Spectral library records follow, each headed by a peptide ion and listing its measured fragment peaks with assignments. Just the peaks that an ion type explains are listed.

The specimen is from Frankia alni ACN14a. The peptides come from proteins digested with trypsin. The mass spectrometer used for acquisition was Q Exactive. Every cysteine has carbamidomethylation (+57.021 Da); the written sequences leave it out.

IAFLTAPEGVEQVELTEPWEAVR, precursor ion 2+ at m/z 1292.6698
185.129  9 "b2"
191.118  2 "internal-AF-CO"
197.129  2 "internal-LT-H2O"
199.108  2 "internal-PE-CO"
215.139  3 "internal-LT"
219.114  5 "internal-AF"
227.103  3 "internal-PE"
233.165  3 "internal-FL-CO"
261.160  3 "internal-FL"
268.166  7 "internal-LTA-H2O"
274.187  2 "y2"
284.124  3 "internal-PEG"
286.176  4 "internal-LTA"
332.197  21 "b3"
344.198  9 "internal-FLT-H2O"
345.227  8 "y3"
362.206  4 "internal-FLT"
383.193  6 "internal-PEGV"
417.288  2 "a4"
433.246  8 "internal-AFLT"
445.281  3 "b4"
474.261  2 "y4"
512.234  6 "internal-PEGVE"
518.335  2 "a5"
528.320  7 "b5-H2O"
546.331  4 "b5"
599.357  11 "b6-H2O"
617.367  8 "b6"
640.294  7 "internal-PEGVEQ"
757.400  49 "y6"
886.443  15 "y7"
975.490  2 "y17-H2O(2+)"
975.977  3 "y17-NH3(2+)"
984.490  12 "y17(2+)"
987.492  19 "y8"
1020.012  2 "y18(2+)"
1100.573  20 "y9"
1211.599  4 "y10-H2O"
1229.616  27 "y10"
1328.686  13 "y11"
1438.743  3 "y12-H2O"
1439.724  4 "y12-NH3"
1456.750  13 "y12"
1567.773  3 "y13-H2O"
1568.762  3 "y13-NH3"
1585.788  23 "y13"
1684.841  5 "y14"
1741.882  14 "y15"
1870.930  4 "y16"
1949.976  4 "y17-H2O"
1950.963  6 "y17-NH3"
1967.968  100 "y17"
2039.002  15 "y18"
2140.052  11 "y19"
Match probability: 99%

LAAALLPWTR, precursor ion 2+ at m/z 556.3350
86.097  68 "imm(L/I)"
115.087  4 "internal-AA-CO"
143.082  9 "internal-AA"
157.134  47 "a2"
158.095  2 "y1-NH3"
159.091  10 "imm(W)"
175.119  16 "y1"
183.149  2 "internal-LP-CO"
185.129  75 "b2"
199.181  3 "internal-LL-CO"
211.144  12 "internal-LP"
214.119  12 "internal-AAA"
227.175  3 "internal-LL"
256.166  56 "b3"
276.167  1 "y2"
284.138  5 "internal-PW"
298.213  7 "internal-ALL"
299.208  15 "a4"
324.229  4 "internal-LLP"
327.202  30 "b4"
336.695  2 "y5(2+)"
369.249  12 "internal-AALL"
385.187  1 "internal-PWT"
395.265  9 "internal-ALLP"
412.291  10 "a5"
440.288  11 "b5"
462.245  3 "y3"
542.273  13 "y4-NH3"
559.299  100 "y4"
655.354  3 "y5-NH3"
672.383  49 "y5"
785.467  41 "y6"
856.504  31 "y7"
927.541  48 "y8"
998.580  13 "y9"
Match probability: 99%

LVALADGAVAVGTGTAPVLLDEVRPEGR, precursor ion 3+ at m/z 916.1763
213.160  36 "b2"
232.141  17 "y2"
244.093  6 "internal-ADG"
256.165  8 "internal-ALA"
270.181  31 "internal-VAV"
284.197  53 "b3"
310.213  5 "internal-PVL"
315.130  4 "internal-ADGA"
327.203  6 "internal-VAVG"
371.192  8 "internal-ALAD"
397.280  8 "b4"
423.297  4 "internal-PVLL"
458.236  14 "y4"
468.314  4 "b5"
640.368  6 "b7"
690.384  9 "y12(2+)"
711.405  13 "b8"
713.405  11 "y6"
725.906  5 "y13(2+)"
726.406  7 "y13(2+) 13C"
804.938  16 "y15(2+)"
810.475  6 "b9"
842.447  22 "y7"
855.465  19 "y16(2+)"
874.967  4 "y17-H2O(2+)"
875.470  7 "y17-H2O(2+) 13C"
881.517  4 "b10"
883.974  92 "y17(2+)"
933.509  50 "y18(2+)"
960.023  7 "y19-H2O(2+)"
969.028  100 "y19(2+)"
1018.561  57 "y20(2+)"
1054.079  15 "y21(2+)"
1073.592  4 "y22-H2O(2+)"
1082.592  60 "y22(2+)"
1131.101  6 "y23-H2O(2+)"
1131.592  9 "y23-NH3(2+)"
1140.110  51 "y23(2+)"
1166.622  7 "y10-NH3"
1175.630  56 "y24(2+)"
1267.687  22 "y26(2+)"
1362.742  8 "y12-NH3"
1379.766  5 "y12"
Match probability: 99%